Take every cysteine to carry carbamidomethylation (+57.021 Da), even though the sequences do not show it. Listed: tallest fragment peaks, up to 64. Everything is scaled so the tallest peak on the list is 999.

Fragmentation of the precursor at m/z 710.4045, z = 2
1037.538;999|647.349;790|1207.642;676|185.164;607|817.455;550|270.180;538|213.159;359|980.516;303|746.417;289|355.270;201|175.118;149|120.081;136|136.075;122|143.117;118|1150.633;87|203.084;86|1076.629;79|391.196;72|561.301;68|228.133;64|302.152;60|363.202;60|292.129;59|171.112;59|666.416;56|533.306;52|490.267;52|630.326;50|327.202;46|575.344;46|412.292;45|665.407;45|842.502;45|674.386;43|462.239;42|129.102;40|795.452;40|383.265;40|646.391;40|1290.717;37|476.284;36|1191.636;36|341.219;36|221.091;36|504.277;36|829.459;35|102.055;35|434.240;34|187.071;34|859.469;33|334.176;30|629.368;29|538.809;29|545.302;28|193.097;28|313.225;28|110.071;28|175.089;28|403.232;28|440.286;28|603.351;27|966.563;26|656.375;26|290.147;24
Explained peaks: y1 +R at 175.118 | y2 +D at 290.147 | y3 +L at 403.232 | y5 +PF at 647.349 | y6 +V at 746.417 | y7 +A at 817.455 | y8 +Y at 980.516 | y9 +G at 1037.538 | y10 +L at 1150.633 | y11 +G at 1207.642 | b2 +LV at 213.159 | b3 +G at 270.180 | b4 +L at 383.265 | b5 +G at 440.286 | b6 +Y at 603.351 | b7 +A at 674.386 | y5-NH3 at 630.326 | b7-H2O at 656.375 | a2 at 185.164 | a4 at 355.270 | a5 at 412.292 | a7 at 646.391 | int(GL-CO) at 143.117 | int(GL) at 171.112 | int(GY-CO) at 193.097 | int(GY) at 221.091 | int(GLG) at 228.133 | int(GYA) at 292.129 | int(VGLG) at 327.202 | int(LGY) at 334.176 | int(GLGY) at 391.196 | F immonium at 120.081 | Y immonium at 136.075
Peptide call: LVGLGYAVPFLDR (50%); LVGIGYAVPFLDR (50%)

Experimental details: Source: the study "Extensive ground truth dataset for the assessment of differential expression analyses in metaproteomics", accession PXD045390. The enzyme used for digestion was trypsin. Acquisition details: instrument Orbitrap Exploris 480, fragmentation HCD.